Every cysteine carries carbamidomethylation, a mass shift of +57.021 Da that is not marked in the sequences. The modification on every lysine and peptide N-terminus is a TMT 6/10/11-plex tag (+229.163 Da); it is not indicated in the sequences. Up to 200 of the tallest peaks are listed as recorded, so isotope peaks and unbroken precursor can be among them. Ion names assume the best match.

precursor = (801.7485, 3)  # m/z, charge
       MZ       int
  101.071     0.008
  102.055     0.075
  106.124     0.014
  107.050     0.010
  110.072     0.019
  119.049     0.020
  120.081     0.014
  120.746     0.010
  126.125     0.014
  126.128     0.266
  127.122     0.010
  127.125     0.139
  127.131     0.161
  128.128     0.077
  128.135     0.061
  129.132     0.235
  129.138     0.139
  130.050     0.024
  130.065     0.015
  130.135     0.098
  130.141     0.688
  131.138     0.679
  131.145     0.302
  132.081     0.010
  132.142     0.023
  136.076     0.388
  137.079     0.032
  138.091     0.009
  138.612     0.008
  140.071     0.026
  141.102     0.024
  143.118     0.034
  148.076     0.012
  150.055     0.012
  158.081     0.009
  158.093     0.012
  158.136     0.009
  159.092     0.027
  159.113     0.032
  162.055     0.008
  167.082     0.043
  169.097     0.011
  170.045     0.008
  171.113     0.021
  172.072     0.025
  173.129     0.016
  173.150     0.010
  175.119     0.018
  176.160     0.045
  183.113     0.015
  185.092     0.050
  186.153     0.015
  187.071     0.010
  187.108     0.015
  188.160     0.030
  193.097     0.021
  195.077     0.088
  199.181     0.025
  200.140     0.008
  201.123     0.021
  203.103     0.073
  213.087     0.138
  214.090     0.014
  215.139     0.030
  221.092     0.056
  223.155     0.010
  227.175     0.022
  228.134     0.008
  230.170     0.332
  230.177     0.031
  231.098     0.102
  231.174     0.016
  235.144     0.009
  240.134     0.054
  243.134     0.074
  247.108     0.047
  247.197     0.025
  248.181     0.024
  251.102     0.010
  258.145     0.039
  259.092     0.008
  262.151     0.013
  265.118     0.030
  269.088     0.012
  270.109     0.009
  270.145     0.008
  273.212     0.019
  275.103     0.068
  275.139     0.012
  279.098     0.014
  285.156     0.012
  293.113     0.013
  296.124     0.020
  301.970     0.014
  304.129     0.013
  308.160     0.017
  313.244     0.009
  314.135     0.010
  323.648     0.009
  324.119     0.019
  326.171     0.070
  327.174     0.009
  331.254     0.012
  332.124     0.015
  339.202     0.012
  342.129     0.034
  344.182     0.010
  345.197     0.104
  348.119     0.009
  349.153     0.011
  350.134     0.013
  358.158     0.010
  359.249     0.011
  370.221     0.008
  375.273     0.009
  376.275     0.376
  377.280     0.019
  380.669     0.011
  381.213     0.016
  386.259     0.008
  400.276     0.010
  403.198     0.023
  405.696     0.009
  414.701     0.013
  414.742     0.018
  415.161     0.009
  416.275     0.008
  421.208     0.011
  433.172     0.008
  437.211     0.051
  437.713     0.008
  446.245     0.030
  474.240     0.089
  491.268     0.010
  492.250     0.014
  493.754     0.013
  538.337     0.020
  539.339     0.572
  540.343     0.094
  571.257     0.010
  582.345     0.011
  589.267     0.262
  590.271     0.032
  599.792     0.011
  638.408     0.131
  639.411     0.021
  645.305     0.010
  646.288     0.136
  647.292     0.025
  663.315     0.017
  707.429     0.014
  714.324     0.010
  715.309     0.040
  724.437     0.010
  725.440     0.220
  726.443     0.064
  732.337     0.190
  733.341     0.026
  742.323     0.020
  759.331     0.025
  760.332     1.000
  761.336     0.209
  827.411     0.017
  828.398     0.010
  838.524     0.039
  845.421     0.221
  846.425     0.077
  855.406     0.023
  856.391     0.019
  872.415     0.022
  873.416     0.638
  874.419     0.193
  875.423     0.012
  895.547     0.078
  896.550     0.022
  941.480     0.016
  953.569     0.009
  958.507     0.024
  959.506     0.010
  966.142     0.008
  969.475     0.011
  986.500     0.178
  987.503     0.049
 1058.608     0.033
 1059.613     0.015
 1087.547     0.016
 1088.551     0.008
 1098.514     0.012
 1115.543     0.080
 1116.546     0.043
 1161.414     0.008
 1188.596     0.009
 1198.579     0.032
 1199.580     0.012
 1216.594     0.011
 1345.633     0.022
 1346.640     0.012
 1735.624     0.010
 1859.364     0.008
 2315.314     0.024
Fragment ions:
mz,ion
102.06,E immonium
126.13,reporter
126.13,reporter
127.12,reporter
127.13,reporter
127.13,reporter
128.13,reporter
128.14,reporter
129.13,reporter
129.14,reporter
130.14,reporter
130.14,reporter
131.14,reporter
131.15,reporter
132.14,reporter isotope
136.08,Y immonium
137.08,Y immonium isotope
143.12,int. GL-CO
159.11,int. SV-CO
169.10,int. SV-H2O
171.11,int. GL
172.07,int. GN
173.13,int. LS-CO
183.11,int. LS-H2O
187.11,int. SV
193.10,int. YG-CO
199.18,int. LL-CO
200.14,int. NL-CO
201.12,int. LS
203.10,int. ET-CO
213.09,int. ET-H2O
214.09,int. ET-H2O isotope
215.14,int. LE-CO
221.09,int. YG
227.18,int. LL
228.13,int. NL
230.17,whole tag
231.10,int. ET
231.17,whole tag isotope
240.13,int. GLS-H2O
243.13,int. LE
258.15,int. GLS
265.12,int. EY-CO
275.10,int. EY-H2O
285.16,int. GNL
293.11,int. EY
326.17,int. LET-H2O
327.17,int. LET-H2O isotope
332.12,int. EYG-H2O
344.18,int. LET
345.20,b1
350.13,int. EYG
359.25,y1-NH3
376.28,y1
377.28,y1 isotope
421.21,int. YGLS
446.25,a2
474.24,b2
539.34,y2
540.34,y2 isotope
571.26,b3-H2O
589.27,b3
590.27,b3 isotope
638.41,y3
639.41,y3 isotope
646.29,b4
647.29,b4 isotope
707.43,y4-H2O
725.44,y4
726.44,y4 isotope
732.34,a5
733.34,a5 isotope
742.32,b5-H2O
760.33,b5
761.34,b5 isotope
838.52,y5
845.42,a6
846.43,a6 isotope
855.41,b6-H2O
856.39,b6-NH3
873.42,b6
874.42,b6 isotope
875.42,b6 2nd isotope
895.55,y6
896.55,y6 isotope
958.51,a7
959.51,a7 isotope
969.48,b7-NH3
986.50,b7
987.50,b7 isotope
1058.61,y7
1059.61,y7 isotope
1087.55,a8
1088.55,a8 isotope
1098.51,b8-NH3
1115.54,b8
1116.55,b8 isotope
1188.60,a9
1198.58,b9-H2O
1199.58,b9-H2O isotope
1216.59,b9
1345.63,b10
1346.64,b10 isotope
Interpretation: DEDGNLLETEYGLSVYK
Est. probability: 99%
Modifications: only the fixed ones
Molecular formula: C101[13C]8H169N21[15N]2O37
Precursor mass error: -0.9 ppm
Explained intensity: 87%
Cleavages seen: 16 of 16
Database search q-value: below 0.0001
Protein: DNA replication licensing factor Mcm3 (Mcm3, Q9XYU1)
Organism: Drosophila melanogaster

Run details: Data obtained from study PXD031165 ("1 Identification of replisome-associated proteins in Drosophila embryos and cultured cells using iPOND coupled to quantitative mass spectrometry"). Biological source: Drosophila melanogaster. Sample details: material: whole embryos; time: 3-5 h after egg laying (post-MZT); extract: iPOND streptavidin pull-down of EdU-labelled nascent chromatin; multiplexed conditions: EdU pulse and thymidine chase replicates. Digestion enzyme: trypsin. Fragmented by HCD.